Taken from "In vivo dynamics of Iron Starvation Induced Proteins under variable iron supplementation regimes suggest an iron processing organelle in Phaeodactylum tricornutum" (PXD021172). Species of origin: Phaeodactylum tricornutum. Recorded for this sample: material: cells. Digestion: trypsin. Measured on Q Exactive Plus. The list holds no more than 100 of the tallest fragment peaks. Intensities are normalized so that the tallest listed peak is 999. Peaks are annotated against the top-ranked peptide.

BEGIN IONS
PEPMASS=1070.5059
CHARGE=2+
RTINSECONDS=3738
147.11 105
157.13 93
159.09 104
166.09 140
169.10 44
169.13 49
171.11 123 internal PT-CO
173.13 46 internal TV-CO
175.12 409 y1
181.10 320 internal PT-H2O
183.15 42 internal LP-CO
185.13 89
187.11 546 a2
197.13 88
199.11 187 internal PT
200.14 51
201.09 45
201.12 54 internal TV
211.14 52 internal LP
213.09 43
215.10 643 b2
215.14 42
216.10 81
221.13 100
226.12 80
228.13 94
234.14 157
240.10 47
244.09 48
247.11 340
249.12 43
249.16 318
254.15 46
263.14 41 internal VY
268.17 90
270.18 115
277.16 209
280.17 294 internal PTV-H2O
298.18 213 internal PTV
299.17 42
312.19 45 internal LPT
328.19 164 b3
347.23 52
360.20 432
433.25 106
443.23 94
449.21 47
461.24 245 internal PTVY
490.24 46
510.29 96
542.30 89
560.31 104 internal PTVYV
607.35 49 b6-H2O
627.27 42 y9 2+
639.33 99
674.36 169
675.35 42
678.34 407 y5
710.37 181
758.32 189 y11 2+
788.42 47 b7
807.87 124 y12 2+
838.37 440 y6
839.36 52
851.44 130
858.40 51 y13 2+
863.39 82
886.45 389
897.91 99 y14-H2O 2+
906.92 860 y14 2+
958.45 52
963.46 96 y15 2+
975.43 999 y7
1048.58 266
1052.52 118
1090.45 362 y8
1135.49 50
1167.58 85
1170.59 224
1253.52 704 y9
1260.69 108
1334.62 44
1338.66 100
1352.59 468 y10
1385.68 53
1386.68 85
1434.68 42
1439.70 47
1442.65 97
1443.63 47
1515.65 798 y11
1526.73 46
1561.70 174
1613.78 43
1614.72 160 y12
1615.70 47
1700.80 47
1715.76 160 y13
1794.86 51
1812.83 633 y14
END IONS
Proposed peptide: DVLPTVYVYDHC(+57.02)PFC(+57.02)VR
Reliability: 99%
Modified residues: carbamidomethylation on C12 and carbamidomethylation on C15
Calculated mass: 2138.9918 Da
Error: +2.6 ppm
Share of listed intensity explained: 61%
Bond coverage: 12 of 16
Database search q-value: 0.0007
Source protein: Uncharacterized protein (PHATRDRAFT_38124, B7G505)
Residues: 62-78
Observed mass: 2138.997 Da